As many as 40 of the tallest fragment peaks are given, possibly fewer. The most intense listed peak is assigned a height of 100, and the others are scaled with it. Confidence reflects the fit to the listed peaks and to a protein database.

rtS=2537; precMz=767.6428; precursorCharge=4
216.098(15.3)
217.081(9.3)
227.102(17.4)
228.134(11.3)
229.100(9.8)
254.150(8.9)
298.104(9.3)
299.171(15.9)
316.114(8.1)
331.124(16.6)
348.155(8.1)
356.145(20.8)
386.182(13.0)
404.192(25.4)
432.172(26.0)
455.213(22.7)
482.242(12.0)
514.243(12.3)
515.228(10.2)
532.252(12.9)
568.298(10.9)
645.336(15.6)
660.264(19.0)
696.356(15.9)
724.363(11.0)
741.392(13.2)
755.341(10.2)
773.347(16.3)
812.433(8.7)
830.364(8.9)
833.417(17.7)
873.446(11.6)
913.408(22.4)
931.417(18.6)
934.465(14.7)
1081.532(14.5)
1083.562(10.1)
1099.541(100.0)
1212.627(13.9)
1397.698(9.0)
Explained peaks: [(404.19, "y3 +HTF"), (532.25, "y4 +Q"), (645.34, "y5 +I"), (873.45, "y7 +EV"), (1099.54, "y9 +PE"), (1212.63, "y10 +L"), (1397.70, "y12 +NA"), (812.43, "y14++ +LL"), (216.10, "b2 +TN"), (331.12, "b3 +D"), (432.17, "b4 +T"), (660.26, "b6 +PM"), (773.35, "b7 +I"), (830.36, "b8 +G"), (931.42, "b9 +T"), (386.18, "y3-H2O"), (514.24, "y4-H2O"), (515.23, "y4-NH3"), (1081.53, "y9-H2O"), (755.34, "b7-H2O"), (913.41, "b9-H2O"), (217.08, "int(DT)"), (227.10, "int(PE)"), (228.13, "int(LN)"), (229.10, "int(PM)"), (299.17, "int(LNA)"), (356.15, "int(PEE)"), (455.21, "int(PEEV)"), (568.30, "int(PEEVI)"), (696.36, "int(PEEVIQ)")]
Candidate: TNDTPMIGTLAGANSLLNALPEEVIQHTF, probability 0.99
PTMs: none
Mass error: +2.9 ppm
Explained intensity: 83%
Observed mass: 3066.542 Da
Termini: one end was not made by the enzyme

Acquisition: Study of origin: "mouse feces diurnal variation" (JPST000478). The study examines diurnal variation of the mouse fecal metaproteome. Feces were collected at several time points of the day (T1–T3) on several days (D1–D3), apparently from several mice, and analysed by shotgun proteomics. Recorded for this sample: organism: Mus musculus; material: feces. Proteins were subjected to digestion with trypsin. These spectra were measured on Q Exactive.